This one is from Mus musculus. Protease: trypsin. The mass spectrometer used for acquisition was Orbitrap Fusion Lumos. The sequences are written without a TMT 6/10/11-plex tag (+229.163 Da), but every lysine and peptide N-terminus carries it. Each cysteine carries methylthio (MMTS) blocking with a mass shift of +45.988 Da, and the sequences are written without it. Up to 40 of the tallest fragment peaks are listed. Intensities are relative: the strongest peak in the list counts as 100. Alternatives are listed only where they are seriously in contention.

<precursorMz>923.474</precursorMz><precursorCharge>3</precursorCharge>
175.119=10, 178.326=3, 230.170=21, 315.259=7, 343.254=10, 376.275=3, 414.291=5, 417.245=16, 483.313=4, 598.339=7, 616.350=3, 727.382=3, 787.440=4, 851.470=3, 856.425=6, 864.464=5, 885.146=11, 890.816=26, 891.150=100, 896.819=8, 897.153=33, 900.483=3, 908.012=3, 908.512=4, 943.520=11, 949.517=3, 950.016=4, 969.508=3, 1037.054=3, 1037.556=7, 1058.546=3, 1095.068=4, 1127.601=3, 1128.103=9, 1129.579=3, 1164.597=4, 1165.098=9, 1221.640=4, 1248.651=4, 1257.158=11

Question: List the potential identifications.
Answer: IAS(ph)DEEIQGTKDAVIQDLER (confidence 99%)

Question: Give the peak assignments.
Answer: 175.119: y1; 230.170: cleaved tag; 315.259: a1; 343.254: b1; 414.291: b2; 417.245: y3; 483.313: b3-H3PO4; 598.339: b4-H3PO4; 727.382: b5-H3PO4; 787.440: y12++; 851.470: y13++; 856.425: b6-H3PO4; 864.464: b12-H3PO4++; 890.816: precursor-H3PO4+++; 908.012: y14++; 908.512: y14++ iso1; 943.520: y8; 949.517: b14-H3PO4++; 950.016: b14-H3PO4++ iso1; 969.508: b7-H3PO4; 1037.054: y16++; 1037.556: y16++ iso1; 1058.546: y9; 1127.601: b17-H3PO4++; 1164.597: y19-H3PO4++; 1165.098: y19-H3PO4++ iso1

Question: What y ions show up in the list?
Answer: y1, y3, y8, y9, y12, y13, y14 and y16.

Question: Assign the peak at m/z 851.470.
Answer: You are looking at y13++ at m/z 851.470, which corresponds to the last 13 residues (QGTKDAVIQDLER), charge 2+.

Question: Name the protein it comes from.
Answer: Palladin (Palld, Q9ET54), residues 899 to 918 (not unique: other genes encoding it, 1).

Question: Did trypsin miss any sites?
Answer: The peptide has 1, after K11.